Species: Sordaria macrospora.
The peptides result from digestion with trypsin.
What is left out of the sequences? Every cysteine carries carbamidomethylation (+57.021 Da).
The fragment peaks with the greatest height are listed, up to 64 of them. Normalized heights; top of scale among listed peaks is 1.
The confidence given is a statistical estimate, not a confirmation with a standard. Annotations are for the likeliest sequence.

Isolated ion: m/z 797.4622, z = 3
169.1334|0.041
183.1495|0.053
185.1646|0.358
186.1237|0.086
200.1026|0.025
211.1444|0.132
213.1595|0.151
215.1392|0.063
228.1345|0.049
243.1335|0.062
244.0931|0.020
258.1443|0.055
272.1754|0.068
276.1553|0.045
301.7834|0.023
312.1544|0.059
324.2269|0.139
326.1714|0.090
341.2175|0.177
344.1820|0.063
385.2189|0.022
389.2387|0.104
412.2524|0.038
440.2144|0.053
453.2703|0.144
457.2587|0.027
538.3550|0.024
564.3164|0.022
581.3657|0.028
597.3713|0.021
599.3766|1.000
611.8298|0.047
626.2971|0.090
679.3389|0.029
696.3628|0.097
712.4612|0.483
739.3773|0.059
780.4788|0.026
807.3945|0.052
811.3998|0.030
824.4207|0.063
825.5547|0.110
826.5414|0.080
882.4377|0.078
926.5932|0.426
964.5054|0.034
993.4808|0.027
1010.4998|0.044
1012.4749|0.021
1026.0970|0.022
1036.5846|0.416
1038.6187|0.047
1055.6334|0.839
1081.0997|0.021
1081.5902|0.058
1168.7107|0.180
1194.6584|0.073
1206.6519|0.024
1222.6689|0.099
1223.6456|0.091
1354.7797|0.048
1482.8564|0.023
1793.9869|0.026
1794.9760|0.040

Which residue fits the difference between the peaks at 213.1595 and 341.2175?
Difference 128.0580, in line with glutamine (Q) (residue mass 128.0586).

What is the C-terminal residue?
K, lysine.

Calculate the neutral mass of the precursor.
Computed: 2389.365 Da. Method: (m/z − 1.00728) × 3.

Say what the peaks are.
276.16,y2 +EK
389.24,y3 +L
599.38,y5 +PL
712.46,y6 +L
825.55,y7 +L
926.59,y8 +T
1055.63,y9 +E
1168.71,y10 +I
1354.78,y11 +W
1482.86,y12 +Q
1793.99,y15 +PVD
213.16,b2 +LV
341.22,b3 +Q
412.25,b4 +A
597.37,b6 +GK
1036.58,b10
1222.67,b11 +W
611.83,b11(2+)
258.14,y2-H2O
581.37,y5-H2O
1038.62,y9-NH3
1081.10,y19-NH3(2+)
185.16,a2
1194.66,a11
183.15,int. LP-CO
186.12,int. GK
200.10,int. QA
211.14,int. LP
215.14,int. TL
228.13,int. VQ
243.13,int. IE
244.09,int. DQ
312.15,int. PVD
324.23,int. LLP
326.17,int. IET-H2O
344.18,int. IET
385.22,int. QAGK
440.21,int. PVDQ
453.27,int. PLLE
626.30,int. PVDQW
739.38,int. PVDQWI
1794.98,y15+i

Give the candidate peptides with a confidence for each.
1. LVQAGKPVDQWIETLLPLLEK: near certain, 99%